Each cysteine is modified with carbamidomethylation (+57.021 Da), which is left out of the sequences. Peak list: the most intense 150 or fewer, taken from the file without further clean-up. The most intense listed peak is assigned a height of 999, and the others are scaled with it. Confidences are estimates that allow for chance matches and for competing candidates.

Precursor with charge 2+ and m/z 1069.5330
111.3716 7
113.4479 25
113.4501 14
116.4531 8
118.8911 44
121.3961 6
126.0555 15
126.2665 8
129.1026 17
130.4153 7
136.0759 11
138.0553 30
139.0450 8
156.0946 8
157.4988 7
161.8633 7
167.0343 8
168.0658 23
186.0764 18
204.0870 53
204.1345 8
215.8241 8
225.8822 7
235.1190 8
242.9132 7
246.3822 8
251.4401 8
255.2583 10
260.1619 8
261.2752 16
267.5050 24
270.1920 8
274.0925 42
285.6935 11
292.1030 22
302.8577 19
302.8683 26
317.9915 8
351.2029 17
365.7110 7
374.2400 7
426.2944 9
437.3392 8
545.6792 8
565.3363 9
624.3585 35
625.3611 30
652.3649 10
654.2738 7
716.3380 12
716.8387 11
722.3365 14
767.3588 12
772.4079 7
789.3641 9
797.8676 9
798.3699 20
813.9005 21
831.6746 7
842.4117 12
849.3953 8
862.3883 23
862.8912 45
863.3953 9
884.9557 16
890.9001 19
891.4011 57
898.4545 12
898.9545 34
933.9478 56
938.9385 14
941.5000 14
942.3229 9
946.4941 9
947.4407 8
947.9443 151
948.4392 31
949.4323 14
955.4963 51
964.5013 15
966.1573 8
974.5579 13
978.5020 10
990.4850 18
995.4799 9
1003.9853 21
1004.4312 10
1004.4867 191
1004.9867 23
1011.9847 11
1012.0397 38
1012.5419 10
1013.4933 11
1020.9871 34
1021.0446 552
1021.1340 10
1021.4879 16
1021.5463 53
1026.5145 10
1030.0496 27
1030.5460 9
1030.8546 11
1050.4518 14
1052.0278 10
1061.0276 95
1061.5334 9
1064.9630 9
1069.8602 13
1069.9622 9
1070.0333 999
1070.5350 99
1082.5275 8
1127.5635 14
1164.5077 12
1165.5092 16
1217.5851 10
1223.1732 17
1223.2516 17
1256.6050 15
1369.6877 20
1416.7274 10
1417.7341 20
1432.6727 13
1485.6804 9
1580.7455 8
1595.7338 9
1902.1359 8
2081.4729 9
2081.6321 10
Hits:
- LRRES(ph)PESEGPIYEGLIL: 0.99
Mods: phosphorylation on S5
Chemical formula: C91H149N24O33P
Monoisotopic mass: 2137.0457 Da
Share of listed intensity explained: 10%
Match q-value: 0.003
Observed mass: 2137.051 Da
Stretches of unproven order: L1-R2, E4-S5, P6-E9, G10-I12
Peaks accounted for: immonium Y 136.0759, b2 270.1920, b3 426.2944, b5-H3PO4 624.3585, b12^2 716.3380, b12^2 13C 716.8387, b5 722.3365, b13^2 797.8676, b14^2 862.3883, b14^2 13C 862.8912, b14^2 13C2 863.3953, b15^2 890.9001, b16-H3PO4^2 898.4545, b16^2 947.4407, y9 974.5579, b17-NH3^2 995.4799, b17^2 1003.9853, p-NH3^2 1061.0276, p-NH3^2 13C 1061.5334, b9 1164.5077, b9 13C 1165.5092, y13 1416.7274

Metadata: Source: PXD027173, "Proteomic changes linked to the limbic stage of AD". Sample from Homo sapiens. Sample details: material: brain tissue, entorhinal cortex; clinical group: Alzheimer's disease (Braak stage III-IV); extract: Fe(III)-IMAC phosphopeptide enrichment. Peptides were produced with trypsin as the protease. Peptides were fragmented with HCD and the spectra were recorded on Q Exactive HF.